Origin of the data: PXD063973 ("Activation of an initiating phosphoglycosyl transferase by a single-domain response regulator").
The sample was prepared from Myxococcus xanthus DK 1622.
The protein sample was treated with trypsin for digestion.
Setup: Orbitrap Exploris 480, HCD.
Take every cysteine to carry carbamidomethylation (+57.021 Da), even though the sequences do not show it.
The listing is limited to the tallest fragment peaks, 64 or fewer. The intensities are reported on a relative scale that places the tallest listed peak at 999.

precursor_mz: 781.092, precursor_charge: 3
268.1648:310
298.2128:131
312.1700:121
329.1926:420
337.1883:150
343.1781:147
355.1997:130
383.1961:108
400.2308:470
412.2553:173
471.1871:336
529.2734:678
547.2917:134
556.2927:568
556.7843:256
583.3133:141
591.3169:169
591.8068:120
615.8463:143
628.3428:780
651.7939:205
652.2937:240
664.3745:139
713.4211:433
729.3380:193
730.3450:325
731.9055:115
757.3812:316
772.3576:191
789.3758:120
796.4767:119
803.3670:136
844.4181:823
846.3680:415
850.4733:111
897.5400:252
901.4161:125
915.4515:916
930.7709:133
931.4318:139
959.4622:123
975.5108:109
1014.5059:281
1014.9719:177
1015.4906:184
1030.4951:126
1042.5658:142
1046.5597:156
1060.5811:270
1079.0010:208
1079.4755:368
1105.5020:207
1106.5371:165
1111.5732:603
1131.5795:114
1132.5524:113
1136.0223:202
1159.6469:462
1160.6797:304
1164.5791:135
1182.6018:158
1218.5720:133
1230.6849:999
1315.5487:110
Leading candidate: AILFTIHTYVAPVASEVEAPGR (99%)
PTMs: none
Chemical formula: C108H169N27O31
Calculated mass: 2340.2478 Da
Explained intensity: 57%
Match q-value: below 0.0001
Precursor neutral mass: 2340.254 Da
Order not fixed by the main ion series: A1-L3, F4-H7, T8-Y9, P20-R22
Fragment annotation:
329.1926	y3
400.2308	y4
529.2734	y5
628.3428	y6
757.3812	y7
844.4181	y8
915.4515	y9
1014.5059	y10
1111.5732	y11
556.2927	y11²⁺
1182.6018	y12
591.8068	y12²⁺
298.2128	b3
796.4767	b7
1060.5811	b9
1159.6469	b10
1230.6849	b11
615.8463	b11²⁺
664.3745	b12²⁺
312.1700	y3-NH3
383.1961	y4-NH3
547.2917	y11-H2O²⁺
1042.5658	b9-H2O
1046.5597	b20-H2O²⁺
268.1648	internal-VAP
355.1997	internal-PVAS